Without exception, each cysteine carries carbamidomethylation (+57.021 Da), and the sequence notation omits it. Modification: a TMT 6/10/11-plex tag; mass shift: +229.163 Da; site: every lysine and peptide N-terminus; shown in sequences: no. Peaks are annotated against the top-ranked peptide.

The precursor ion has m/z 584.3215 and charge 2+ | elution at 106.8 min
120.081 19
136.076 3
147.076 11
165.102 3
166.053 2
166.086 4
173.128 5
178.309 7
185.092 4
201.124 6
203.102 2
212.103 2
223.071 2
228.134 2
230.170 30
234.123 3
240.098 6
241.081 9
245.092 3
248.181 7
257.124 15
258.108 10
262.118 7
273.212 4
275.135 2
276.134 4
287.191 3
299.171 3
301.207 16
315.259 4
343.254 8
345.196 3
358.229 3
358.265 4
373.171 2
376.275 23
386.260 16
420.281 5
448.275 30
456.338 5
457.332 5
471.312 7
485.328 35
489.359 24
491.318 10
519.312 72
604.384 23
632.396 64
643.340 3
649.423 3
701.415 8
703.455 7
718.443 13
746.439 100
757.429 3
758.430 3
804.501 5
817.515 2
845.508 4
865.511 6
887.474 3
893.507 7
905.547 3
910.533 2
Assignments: y1 = 147.076; y2 = 275.135; b1 = 301.207; b2 = 448.275; b3 = 519.312; b4 = 632.396; b5 = 746.439; b6 = 893.507; y2-H2O = 257.124; y2-NH3 = 258.108; a1 = 273.212; a2 = 420.281; a3 = 491.318; a5 = 718.443; a6 = 865.511; int(LN) = 228.134; int(NF-CO) = 234.123; int(NF) = 262.118; int(FQ) = 276.134; int(ALN) = 299.171; imm(F) = 120.081; intact tag = 230.170
Candidate sequences:
1. AFALNFQQ: very high
Modifications: only the fixed ones | Chemical formula: C52[13C]4H83N12[15N]O14 | Bonds covered: 7 of 7 | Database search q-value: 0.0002 | Protein's organism: Mus musculus | Residues whose order the peaks leave open: none

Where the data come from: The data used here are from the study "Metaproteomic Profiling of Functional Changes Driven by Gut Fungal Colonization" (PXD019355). Sample origin: Mus musculus. Gnotobiotic mice were colonized with a bacterial consortium, a fungal consortium, both, or kept germ-free to study how gut fungi change the host proteome. Jejunal tissue was analysed with TMT 6-plex labelling, with several samples mixed in each run. Experimental condition: material: jejunal tissue. Protease for the digest: trypsin. Instrument: Orbitrap Fusion Lumos, HCD.